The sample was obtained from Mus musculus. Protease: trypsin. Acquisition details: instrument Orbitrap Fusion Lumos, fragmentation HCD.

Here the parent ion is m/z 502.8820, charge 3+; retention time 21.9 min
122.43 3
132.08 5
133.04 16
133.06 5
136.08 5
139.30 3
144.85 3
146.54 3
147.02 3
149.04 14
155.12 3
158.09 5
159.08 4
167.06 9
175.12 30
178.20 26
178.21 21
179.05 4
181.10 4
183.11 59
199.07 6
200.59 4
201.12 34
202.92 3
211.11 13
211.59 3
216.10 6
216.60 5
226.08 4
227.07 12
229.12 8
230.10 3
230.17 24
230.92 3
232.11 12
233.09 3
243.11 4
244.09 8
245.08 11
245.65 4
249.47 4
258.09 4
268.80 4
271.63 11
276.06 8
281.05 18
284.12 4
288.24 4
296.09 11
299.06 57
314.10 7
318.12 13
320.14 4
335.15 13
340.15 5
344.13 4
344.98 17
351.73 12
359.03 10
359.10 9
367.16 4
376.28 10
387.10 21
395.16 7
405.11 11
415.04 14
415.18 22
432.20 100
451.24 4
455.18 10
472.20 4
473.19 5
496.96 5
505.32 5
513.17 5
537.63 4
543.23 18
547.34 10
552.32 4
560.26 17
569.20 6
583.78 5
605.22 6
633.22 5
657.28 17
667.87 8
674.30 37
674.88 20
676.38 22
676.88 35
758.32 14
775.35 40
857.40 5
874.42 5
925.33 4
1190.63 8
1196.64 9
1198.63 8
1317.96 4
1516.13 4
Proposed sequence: EVEDC(+57.02)VTNQPC(+57.02)R - near certain, 99%
Formula: C58H95N19O24S2 | Monoisotopic mass: 1505.6239 Da | Mass error: +0.2 ppm | Intensity explained: 41% | From protein: Complement component C8 beta chain (C8b, Q8BH35) | Position in protein: 105-116 | Species: Mus musculus
Ion assignments: 133.04: imm(C(cam)); 158.09: y1-17; 175.12: y1; 201.12: a2; 211.11: b2-18; 216.60: y3^2+; 229.12: b2; 318.12: y2-17; 335.15: y2; 340.15: b3-18; 387.10: internal EDC(+57.02)-18; 405.11: internal EDC(+57.02); 415.18: y3-17; 432.20: y3; 455.18: b4-18; 473.19: b4; 543.23: y4-17; 560.26: y4; 605.22: a5; 633.22: b5; 657.28: y5-17; 674.30: y5; 758.32: y6-17; 775.35: y6; 857.40: y7-17; 874.42: y7